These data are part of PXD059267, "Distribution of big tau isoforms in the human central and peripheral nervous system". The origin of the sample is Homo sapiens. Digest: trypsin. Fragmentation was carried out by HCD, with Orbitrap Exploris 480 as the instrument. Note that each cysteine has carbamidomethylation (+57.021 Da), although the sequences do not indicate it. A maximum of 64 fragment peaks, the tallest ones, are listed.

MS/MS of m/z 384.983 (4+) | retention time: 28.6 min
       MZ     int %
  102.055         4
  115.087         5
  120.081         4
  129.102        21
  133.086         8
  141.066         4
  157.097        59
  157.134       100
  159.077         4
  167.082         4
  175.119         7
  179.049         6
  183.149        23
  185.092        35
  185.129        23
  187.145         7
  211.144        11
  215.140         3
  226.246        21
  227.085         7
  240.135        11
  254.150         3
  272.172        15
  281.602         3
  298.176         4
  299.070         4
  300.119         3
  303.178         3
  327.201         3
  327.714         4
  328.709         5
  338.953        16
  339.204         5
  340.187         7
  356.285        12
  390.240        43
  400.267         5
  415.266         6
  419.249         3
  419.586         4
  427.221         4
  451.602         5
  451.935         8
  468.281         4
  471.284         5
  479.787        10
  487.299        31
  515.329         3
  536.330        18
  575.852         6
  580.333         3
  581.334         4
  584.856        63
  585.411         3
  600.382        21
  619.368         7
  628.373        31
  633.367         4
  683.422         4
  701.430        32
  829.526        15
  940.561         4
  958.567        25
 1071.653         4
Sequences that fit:
  ALPSPIEKTISKPR, 0.99
Mods: none | Elemental formula: C69H121N19O20 | Intensity explained: 80% | Bonds covered: 12 of 13 | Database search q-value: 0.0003 | Order not fixed by the main ion series: A1-L2
Annotation:
mz,ion
102.055,imm. E
157.097,internal-PS-CO
157.134,a2
167.082,internal-PS-H2O
175.119,y1
183.149,internal-LP-CO
185.092,internal-PS
185.129,b2
187.145,internal-TI-CO
211.144,internal-LP
215.140,internal-TI
272.172,y2
298.176,internal-LPS
338.953,y12++++
339.204,y12++++ isotope
340.187,internal-PIE
390.240,y10+++
400.267,y3
415.266,y7++
419.249,y11+++
419.586,y11+++ isotope
427.221,internal-SPIE
451.602,y12+++
468.281,internal-PIEK
479.787,y8++
487.299,y4
536.330,y9++
575.852,y10-H2O++
584.856,y10++
600.382,y5
619.368,y11-H2O++
628.373,y11++
683.422,y6-H2O
701.430,y6
829.526,y7
940.561,y8-H2O
958.567,y8
1071.653,y9